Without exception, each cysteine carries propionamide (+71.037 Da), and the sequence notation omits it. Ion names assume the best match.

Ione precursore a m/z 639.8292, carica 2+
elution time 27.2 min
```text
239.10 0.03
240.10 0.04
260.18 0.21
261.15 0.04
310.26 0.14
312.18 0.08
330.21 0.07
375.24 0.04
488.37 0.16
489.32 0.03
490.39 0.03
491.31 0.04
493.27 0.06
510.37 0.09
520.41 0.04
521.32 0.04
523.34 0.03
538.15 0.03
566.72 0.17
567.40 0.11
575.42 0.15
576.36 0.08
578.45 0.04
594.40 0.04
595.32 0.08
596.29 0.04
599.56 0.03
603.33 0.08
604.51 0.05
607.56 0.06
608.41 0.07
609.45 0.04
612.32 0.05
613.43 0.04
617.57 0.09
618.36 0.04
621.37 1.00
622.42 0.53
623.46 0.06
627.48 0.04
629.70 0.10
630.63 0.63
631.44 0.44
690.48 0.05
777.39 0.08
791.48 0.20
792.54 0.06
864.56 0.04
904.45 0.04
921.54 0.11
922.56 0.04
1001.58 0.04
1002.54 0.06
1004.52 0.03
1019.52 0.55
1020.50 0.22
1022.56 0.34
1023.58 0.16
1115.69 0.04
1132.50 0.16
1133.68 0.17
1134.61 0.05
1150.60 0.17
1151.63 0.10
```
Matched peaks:
* 239.10 = b2-H2O
* 240.10 = b2-NH3
* 260.18 = y2
* 330.21 = a3
* 375.24 = y3
* 488.37 = y4
* 489.32 = y4 13C
* 510.37 = b10^2
* 603.33 = y5
* 630.63 = prec-H2O^2
* 690.48 = y6
* 777.39 = y7
* 791.48 = b8
* 792.54 = b8 13C
* 864.56 = y8
* 921.54 = y9
* 922.56 = y9 13C
* 1001.58 = b10-H2O
* 1002.54 = b10-NH3
* 1004.52 = y10-H2O
* 1019.52 = b10
* 1020.50 = b10 13C
* 1022.56 = y10
* 1023.58 = y10 13C
* 1132.50 = b11
* 1133.68 = y11-NH3
* 1134.61 = y11-NH3 13C
* 1150.60 = y11
* 1151.63 = y11 13C
Call: KQTGSSSDIDLK (0.99)
Elemental formula: C52H91N15O22
Monoisotopic mass: 1277.6463 Da
Precursor error: -1.9 ppm
Share of listed intensity explained: 50%
Backbone bonds with an ion: 11 of 11
Protein match: Flagellar hook-associated protein 2 (fliD, Q18CX9)
Protein positions: 189-200
Protein's organism: Clostridioides difficile
Residues whose order the peaks leave open: none

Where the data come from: Organism(s): Clostridioides difficile 630. Cytosolic protein from sonicated cells, 14N sample mixed 1:1 with 15N heavy standard, SDS-PAGE with 10 gel slices, in-gel trypsin digestion, iRT peptides; nanoLC C18 80 min gradient, LTQ Orbitrap Velos Pro, top-20 DDA. Recorded for this sample: strain: 630Δerm; material: cells; extract: cytosolic protein fraction; medium: brain heart infusion (BHI) complex medium; time: late exponential phase; internal standard: 15N-labelled cells grown on 15N-CDCM. Proteolysis was carried out with trypsin. Measured on LTQ Orbitrap Velos (CID). Low-resolution MS/MS; allow 0.5 m/z on fragment masses.